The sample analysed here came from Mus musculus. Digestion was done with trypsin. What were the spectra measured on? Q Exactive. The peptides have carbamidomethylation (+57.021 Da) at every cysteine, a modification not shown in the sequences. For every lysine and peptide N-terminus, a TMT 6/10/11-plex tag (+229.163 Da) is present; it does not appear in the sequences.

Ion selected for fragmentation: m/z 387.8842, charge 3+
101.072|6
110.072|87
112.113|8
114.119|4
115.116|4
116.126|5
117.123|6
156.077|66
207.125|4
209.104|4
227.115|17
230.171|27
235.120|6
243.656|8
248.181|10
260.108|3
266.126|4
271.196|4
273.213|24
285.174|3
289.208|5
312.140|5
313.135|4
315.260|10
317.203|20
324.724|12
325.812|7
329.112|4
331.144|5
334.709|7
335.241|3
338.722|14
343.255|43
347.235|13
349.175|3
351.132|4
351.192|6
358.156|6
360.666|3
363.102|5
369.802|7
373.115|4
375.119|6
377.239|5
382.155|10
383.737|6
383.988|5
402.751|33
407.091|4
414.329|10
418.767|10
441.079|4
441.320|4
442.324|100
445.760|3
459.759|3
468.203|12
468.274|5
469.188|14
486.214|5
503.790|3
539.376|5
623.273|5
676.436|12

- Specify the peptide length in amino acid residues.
  Length: 8 residues.

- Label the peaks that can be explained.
  y1 +H 156.077 | y2 +A 227.115 | y3 +M 358.156 | y4 +Q 486.214 | y5 +H 623.273 | y5^2 312.140 | y6^2 +P 360.666 | b1 +L 343.255 | b2 +V 442.324 | b3 +P 539.376 | b4 +H 676.436 | b4^2 338.722 | b5^2 +Q 402.751 | b6^2 +M 468.274 | b7^2 +A 503.790 | y2-18 209.104 | y4-18 468.203 | y4-17 469.188 | b6-17^2 459.759 | a1 315.260 | a2 414.329 | internal PH-28 207.125 | internal PH 235.120 | internal QM 260.108 | internal HQ 266.126 | internal QMA 331.144 | Imm-Q 101.072 | Imm-H 110.072 | tag ion 230.171

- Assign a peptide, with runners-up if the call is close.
  1. LVPHQMAH, almost certain, 99%

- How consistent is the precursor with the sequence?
  The calculated m/z is 387.8849, so the error is -1.7 ppm.

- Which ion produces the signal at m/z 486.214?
  That peak, m/z 486.214, is y4: the last 4 residues (QMAH), charge 1+.

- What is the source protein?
  Cytochrome c oxidase subunit 5B, mitochondrial (Cox5b, P19536), residues 121 to 128 (other genes whose proteins hold it: 1).